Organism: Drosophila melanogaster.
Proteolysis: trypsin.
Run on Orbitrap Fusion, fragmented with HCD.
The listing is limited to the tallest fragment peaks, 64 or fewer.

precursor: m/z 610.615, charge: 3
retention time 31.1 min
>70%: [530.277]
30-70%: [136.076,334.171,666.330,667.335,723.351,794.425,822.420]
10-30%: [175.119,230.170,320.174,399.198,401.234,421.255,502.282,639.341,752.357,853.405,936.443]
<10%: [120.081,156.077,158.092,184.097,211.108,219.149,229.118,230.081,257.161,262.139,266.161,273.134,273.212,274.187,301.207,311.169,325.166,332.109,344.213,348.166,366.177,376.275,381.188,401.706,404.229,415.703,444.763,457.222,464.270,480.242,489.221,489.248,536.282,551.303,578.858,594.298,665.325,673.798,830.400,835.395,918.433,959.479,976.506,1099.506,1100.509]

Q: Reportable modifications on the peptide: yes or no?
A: Yes, a TMT 6/10/11-plex tag on the N-terminus and oxidation on M6.

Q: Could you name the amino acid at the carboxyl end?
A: R (arginine).

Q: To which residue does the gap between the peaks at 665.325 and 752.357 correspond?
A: A difference of 87.032 is observed; it matches serine (S), residue mass 87.032.

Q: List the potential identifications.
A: [+229.1629]-NGEHYM[+15.9949]TSEDFVR
Certainty: 99%

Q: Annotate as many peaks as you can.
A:
  120.081 imm F
  136.076 imm Y
  158.092 y1-NH3
  175.119 y1
  230.170 intact tag
  257.161 y2-NH3
  274.187 y2
  325.166 b4-H2O++
  332.109 int. SED
  334.171 b4++
  344.213 b1
  401.234 b2
  404.229 y3-NH3
  415.703 b5++
  421.255 y3
  489.221 b6++
  502.282 a3
  530.277 b3
  536.282 y4
  639.341 a4
  665.325 y5
  667.335 b4
  752.357 y6
  830.400 b5
  835.395 y7-H2O
  853.405 y7
  936.443 y8-CH4SO
  1099.506 y9-CH4SO
  1100.509 y9-CH4SO isotope

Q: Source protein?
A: Electrogenic aspartate/glutamate antiporter Aralar, mitochondrial (Aralar, Q9VA73), residues 48 to 60; the same sequence is also encoded elsewhere (other genes: 1).

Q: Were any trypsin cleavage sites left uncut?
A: It has none.

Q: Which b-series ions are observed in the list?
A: b1, b2, b3, b4, b5 and b6.